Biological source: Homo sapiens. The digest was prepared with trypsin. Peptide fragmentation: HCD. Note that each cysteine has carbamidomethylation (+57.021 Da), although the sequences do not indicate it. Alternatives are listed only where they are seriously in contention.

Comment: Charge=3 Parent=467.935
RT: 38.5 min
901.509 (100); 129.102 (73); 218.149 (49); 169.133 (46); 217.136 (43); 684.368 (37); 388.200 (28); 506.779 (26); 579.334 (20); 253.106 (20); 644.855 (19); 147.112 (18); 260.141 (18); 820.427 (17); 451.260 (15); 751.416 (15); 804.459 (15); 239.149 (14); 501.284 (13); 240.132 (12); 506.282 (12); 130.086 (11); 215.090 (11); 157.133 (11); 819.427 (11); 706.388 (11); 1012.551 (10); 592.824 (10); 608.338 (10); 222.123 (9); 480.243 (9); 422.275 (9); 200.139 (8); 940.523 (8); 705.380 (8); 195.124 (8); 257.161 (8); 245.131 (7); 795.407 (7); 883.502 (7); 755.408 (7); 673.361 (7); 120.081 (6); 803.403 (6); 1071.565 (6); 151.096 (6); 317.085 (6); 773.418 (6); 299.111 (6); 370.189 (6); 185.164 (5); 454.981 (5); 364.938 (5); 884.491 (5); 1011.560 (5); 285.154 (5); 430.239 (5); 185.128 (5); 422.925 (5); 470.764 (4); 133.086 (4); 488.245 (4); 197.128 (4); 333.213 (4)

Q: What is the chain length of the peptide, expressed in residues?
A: A total of 12 residues.

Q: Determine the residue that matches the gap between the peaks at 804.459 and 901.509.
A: The step is 97.050; proline (P) has residue mass 97.053 and matches it.

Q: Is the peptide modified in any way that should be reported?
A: Nope.

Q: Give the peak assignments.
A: y1 +K 147.112 | y2 +A 218.149 | y4 +FD 480.243 | y5 +K 608.338 | y7 +PV 804.459 | y8 +P 901.509 | y8^2+ 451.260 | y10^2+ +KQ 579.334 | y11^2+ +M 644.855 | y11^3+ 430.239 | b2 +IM 245.131 | b4 +KQ 501.284 | b10^2+ 592.824 | y1-18 129.102 | y1-17 130.086 | y2-18 200.139 | y8-18 883.502 | y8-17 884.491 | y9-18 1011.560 | y9-17 1012.551 | y9-18^2+ 506.282 | y9-17^2+ 506.779 | a2 217.136 | internal PV-28 169.133 | internal PV 197.128 | internal KQ 257.161 | internal MK 260.141 | internal MKQ 388.200 | internal PPVK 422.275 | internal PPVKFD 684.368 | imm F 120.081

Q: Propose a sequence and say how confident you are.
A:
* IMKQPPVKFDAK (99%)